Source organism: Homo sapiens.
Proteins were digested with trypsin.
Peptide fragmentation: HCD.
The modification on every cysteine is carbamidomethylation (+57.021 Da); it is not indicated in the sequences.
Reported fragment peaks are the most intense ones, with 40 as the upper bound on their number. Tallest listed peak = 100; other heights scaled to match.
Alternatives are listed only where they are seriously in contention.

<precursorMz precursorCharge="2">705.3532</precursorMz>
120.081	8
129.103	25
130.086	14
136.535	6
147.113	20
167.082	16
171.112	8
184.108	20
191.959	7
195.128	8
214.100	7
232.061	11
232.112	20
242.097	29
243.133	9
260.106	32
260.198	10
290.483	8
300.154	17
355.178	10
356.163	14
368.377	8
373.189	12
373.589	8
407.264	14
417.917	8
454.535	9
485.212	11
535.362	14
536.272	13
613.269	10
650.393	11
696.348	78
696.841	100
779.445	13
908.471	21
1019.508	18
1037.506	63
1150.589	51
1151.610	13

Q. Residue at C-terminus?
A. K, lysine.

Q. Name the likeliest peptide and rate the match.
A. QMIEEEDKFIK 0.99

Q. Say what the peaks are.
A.
- 696.84: prec-NH3^2
- 696.35: prec-H2O^2
- 1037.51: y8
- 1150.59: y9
- 260.11: b2
- 242.10: b2-H2O
- 129.10: y1-H2O
- 908.47: y7
- 147.11: y1
- 232.11: a2
- 1019.51: y8-H2O
- 356.16: b3-NH3
- 407.26: y3
- 535.36: y4
- 130.09: y1-NH3
- 779.45: y6
- 373.19: b3
- 650.39: y5
- 485.21: b4-NH3
- 355.18: b3-H2O
- 260.20: y2
- 613.27: b5-H2O
- 243.13: internal IE
- 120.08: imm(F)

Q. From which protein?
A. Coiled-coil domain-containing protein 172 (CCDC172, P0C7W6), residues 100 to 110.